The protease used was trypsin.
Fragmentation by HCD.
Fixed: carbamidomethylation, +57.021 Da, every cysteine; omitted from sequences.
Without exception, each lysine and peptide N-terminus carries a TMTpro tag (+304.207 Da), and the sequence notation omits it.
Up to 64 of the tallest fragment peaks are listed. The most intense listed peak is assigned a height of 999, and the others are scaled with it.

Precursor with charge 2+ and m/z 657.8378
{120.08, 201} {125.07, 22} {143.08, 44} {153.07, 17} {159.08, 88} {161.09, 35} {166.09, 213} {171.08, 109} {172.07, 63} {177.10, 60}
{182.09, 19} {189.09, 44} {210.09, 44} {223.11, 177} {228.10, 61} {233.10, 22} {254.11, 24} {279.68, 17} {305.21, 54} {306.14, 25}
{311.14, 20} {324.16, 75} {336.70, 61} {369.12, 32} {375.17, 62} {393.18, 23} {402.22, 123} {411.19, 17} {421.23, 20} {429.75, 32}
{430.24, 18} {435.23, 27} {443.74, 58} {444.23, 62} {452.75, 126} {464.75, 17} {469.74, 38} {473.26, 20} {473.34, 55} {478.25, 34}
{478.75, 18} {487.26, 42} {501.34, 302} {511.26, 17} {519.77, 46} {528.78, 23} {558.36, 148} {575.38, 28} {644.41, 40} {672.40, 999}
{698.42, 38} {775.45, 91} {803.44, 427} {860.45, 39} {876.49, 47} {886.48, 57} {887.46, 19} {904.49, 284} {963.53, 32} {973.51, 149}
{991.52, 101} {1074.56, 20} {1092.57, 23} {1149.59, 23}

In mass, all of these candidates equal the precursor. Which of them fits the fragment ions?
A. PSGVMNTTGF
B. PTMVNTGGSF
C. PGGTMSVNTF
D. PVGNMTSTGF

PVGNMTSTGF (D).

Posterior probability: 99%
Explained peaks: {"166.09": "y1", "223.11": "y2", "324.16": "y3", "411.19": "y4", "501.34": "b2", "558.36": "b3", "672.40": "b4", "803.44": "b5", "904.49": "b6", "991.52": "b7", "1092.57": "b8", "1149.59": "b9", "306.14": "y3-H2O", "393.18": "y4-H2O", "886.48": "b6-H2O", "887.46": "b6-NH3", "973.51": "b7-H2O", "1074.56": "b8-H2O", "473.34": "a2", "644.41": "a4", "775.45": "a5", "876.49": "a6", "963.53": "a7", "159.08": "internal-TG", "161.09": "internal-TS-CO", "171.08": "internal-TS-H2O", "172.07": "internal-GN", "189.09": "internal-TS", "233.10": "internal-MT", "120.08": "immonium F", "305.21": "tag ion"}